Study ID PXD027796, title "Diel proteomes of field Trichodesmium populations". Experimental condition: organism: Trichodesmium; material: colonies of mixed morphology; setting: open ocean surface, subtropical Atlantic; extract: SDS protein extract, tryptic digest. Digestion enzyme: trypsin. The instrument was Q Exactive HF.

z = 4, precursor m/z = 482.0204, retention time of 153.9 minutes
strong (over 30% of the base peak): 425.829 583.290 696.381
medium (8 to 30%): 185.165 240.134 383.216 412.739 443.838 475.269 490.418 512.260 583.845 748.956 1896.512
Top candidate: GIDKAAGFLVEKIAEHAR
Certainty: 0.90
Mods: none | Chemical formula: C86H141N25O25 | Intensity explained: 51% | Bond coverage: 5 of 17 | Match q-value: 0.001 | Precursor neutral mass: 1924.052 Da | Order not fixed by the main ion series: G1-E11, H16-R18
Interpreted peaks: {"383.216": "y3 +HAR", "512.260": "y4 +E", "583.290": "y5 +A", "696.381": "y6 +I", "412.739": "y7²⁺ +K"}